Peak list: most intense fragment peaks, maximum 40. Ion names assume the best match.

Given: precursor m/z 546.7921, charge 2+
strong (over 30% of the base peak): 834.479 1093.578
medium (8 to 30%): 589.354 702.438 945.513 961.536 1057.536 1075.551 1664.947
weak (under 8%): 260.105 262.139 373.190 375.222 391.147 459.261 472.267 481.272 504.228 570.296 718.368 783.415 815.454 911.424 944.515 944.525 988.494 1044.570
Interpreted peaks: 262.139 y2+, 375.222 y3+, 589.354 y4+, 702.438 y5+, 961.536 y7+, 481.272 y7++, 260.105 b2+, 391.147 b3+, 504.228 b4+, 718.368 b5+, 944.515 y7-NH3+, 472.267 y7-H2O++, 373.190 int QML, 459.261 int MLK(+86.04)
Interpretation: MQMLK(+86.04)LDK (prob. 0.90)
Calculated mass: 1091.5719 Da | Matched intensity: 27% | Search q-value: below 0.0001 | Observed mass: 1091.570 Da | Stretches of unproven order: D7-K8

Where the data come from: Species sampled: Mus musculus. The sample: material: kidney. Cleavage enzyme: trypsin. The instrument used was timsTOF Pro. Fragment m/z values are singly charged equivalents where a charge could be assigned, and as recorded otherwise.